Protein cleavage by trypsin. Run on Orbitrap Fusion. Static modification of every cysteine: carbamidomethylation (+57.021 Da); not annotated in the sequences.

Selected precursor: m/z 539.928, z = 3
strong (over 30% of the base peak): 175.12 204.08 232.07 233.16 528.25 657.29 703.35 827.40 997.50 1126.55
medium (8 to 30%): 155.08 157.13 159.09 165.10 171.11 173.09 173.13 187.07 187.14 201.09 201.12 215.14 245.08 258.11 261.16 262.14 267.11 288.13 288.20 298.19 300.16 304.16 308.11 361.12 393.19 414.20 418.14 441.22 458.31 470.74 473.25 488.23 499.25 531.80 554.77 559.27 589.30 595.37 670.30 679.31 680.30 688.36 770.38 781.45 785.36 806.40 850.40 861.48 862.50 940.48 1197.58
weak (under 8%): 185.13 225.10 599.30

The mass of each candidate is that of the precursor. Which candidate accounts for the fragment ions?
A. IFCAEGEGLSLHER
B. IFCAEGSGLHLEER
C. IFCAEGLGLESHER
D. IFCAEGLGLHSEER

Option C. Matching the b and y ions to the spectrum gives 12 for A, 11 for B, 17 for C and 15 for D.

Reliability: secure
Explained peaks: y7 = 827.40 | a2 = 233.16 | y9 = 997.50 | y4 = 528.25 | y1 = 175.12 | y5 = 657.29 | int(CA-CO) = 204.08 | y10 = 1126.55 | int(CA) = 232.07 | b2 = 261.16 | y11 = 1197.58 | int(CAE) = 361.12 | y6 = 770.38 | int(AEG) = 258.11 | int(FC) = 308.11 | y8 = 940.48 | y7++ = 414.20 | y2 = 304.16 | int(CAEG) = 418.14 | y3 = 441.22 | y10-H2O++ = 554.77 | y9++ = 499.25 | y12-H2O++ = 670.30 | int(EG) = 187.07 | int(GL) = 171.11 | int(HE) = 267.11 | y12++ = 679.31 | y8++ = 470.74 | int(SH) = 225.10 | y11++ = 599.30
Probable co-eluting peptide: EAVWHGLIR [z=2] - b2 = 201.09 | y2 = 288.20 | b3 = 300.16 | y4 = 458.31 | y5 = 595.37 | y6 = 781.45